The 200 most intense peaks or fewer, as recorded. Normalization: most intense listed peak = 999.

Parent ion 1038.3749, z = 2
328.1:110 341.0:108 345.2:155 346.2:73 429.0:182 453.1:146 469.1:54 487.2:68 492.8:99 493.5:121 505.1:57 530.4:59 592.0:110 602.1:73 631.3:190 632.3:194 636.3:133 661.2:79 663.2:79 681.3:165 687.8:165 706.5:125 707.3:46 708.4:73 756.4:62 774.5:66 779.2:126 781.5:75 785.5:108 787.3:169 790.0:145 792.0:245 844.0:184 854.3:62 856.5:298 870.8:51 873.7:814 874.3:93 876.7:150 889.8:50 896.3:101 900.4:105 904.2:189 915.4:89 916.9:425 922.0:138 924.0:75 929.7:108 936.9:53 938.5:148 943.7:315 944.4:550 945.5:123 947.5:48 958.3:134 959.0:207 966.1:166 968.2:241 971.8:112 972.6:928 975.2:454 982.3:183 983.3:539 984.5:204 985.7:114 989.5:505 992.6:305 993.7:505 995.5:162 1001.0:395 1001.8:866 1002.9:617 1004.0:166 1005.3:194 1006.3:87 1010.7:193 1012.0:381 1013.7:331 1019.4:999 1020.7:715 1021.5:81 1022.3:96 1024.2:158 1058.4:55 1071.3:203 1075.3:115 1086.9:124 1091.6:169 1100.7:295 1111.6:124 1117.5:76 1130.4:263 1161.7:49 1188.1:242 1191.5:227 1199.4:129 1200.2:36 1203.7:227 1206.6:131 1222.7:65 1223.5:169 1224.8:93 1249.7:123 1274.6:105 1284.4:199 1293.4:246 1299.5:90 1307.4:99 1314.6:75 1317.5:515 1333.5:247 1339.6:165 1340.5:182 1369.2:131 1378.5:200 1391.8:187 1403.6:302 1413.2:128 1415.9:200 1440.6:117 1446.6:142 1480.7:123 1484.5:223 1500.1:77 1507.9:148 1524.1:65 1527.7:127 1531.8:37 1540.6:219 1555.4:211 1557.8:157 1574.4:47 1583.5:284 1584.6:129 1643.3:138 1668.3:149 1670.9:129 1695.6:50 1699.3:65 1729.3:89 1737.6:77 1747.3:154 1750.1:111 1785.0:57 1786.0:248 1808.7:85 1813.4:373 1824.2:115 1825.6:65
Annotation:
  592.0 y5
  663.2 y6 +A
  1440.6 y13
  636.3 b5
  707.3 b6 +A
  854.3 b7 +M(ox)
  983.3 b8 +E
  1284.4 b11 +GDE
  1484.5 b13 +EA
  1583.5 b14 +V
  1813.4 b16 +DD
  1075.3 y10-H2O
  1022.3 b9-H2O
  1584.6 b14 M+1
Proposed peptide: DYEEVAM(ox)EGDEEAVDDED
Confidence: 90%
Modified residues: oxidation on M7
Elemental formula: C82H118N18O43S
Precursor mass error: +1.5 ppm
Explained intensity: 9%
Cleavages seen: 9 of 17
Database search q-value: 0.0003
Source protein: Tubulin alpha chain (KP509_12G037900, A0A8T2TNQ7)
Residues: 431-448
Protein's organism: Ceratopteris richardii
Neutral mass: 2074.735 Da
Order not fixed by the main ion series: D1-V5, G9-E11, E17-D18

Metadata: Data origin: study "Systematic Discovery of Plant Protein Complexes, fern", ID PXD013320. The sample was taken from Ceratopteris richardii. Sample conditions: run type: fraction series; material: frond extract; extract: native extract, size exclusion chromatography. Protease for the digest: trypsin. Acquisition instrument: Orbitrap Fusion. The fragment scans are low resolution (about ±0.5 m/z).